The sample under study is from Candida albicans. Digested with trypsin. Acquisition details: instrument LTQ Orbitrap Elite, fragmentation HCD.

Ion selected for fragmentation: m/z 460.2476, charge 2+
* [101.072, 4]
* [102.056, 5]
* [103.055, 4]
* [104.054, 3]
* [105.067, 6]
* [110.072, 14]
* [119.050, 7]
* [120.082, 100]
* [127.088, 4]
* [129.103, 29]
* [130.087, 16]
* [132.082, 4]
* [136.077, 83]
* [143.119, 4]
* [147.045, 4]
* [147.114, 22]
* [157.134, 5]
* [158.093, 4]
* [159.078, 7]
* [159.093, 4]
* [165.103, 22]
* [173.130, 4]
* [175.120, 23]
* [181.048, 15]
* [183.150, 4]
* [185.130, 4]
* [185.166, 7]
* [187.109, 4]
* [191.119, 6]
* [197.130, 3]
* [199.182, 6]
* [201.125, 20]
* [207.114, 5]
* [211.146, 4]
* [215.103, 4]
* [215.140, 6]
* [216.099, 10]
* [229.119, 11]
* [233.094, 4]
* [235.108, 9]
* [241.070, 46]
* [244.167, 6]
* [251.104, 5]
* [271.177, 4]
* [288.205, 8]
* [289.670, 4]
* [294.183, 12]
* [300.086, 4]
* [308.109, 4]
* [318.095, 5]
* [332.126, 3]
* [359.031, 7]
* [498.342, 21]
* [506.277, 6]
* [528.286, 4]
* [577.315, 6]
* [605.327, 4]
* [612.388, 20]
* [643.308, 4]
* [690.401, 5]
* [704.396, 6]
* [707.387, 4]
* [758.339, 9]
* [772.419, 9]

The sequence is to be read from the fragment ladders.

In neutral form, the 2+ precursor at m/z 460.2476 has a mass of 918.481 Da.

y fragments, read from the C-terminus, starting with one water and one proton (19.018):
y1 175.120: +156.102 = R
y2 288.205: +113.085 = L/I
y4 498.342: +210.137 = possibly L/I + P (order not shown)
y5 612.388: +114.046 = N
y6 772.419: +160.031 = C(+57.02)
Whole peptide (MH+) minus the last y ion: 147.07 = F

Combined: FC[+57.0215]N<gap 210.137>LR. These steps give only the mass of each gap. Leu and Ile weigh the same, so both are written L.

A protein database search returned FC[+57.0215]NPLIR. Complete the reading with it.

The gap of 210.137 is PL, calculated 210.137.
Total: 918.475 Da calculated, 918.481 Da from the precursor.

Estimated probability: 98%
Marked peaks: 120.082 [imm F], 158.093 [y1-NH3], 175.120 [y1], 271.177 [y2-NH3], 288.205 [y2], 308.109 [b2], 498.342 [y4], 612.388 [y5], 772.419 [y6]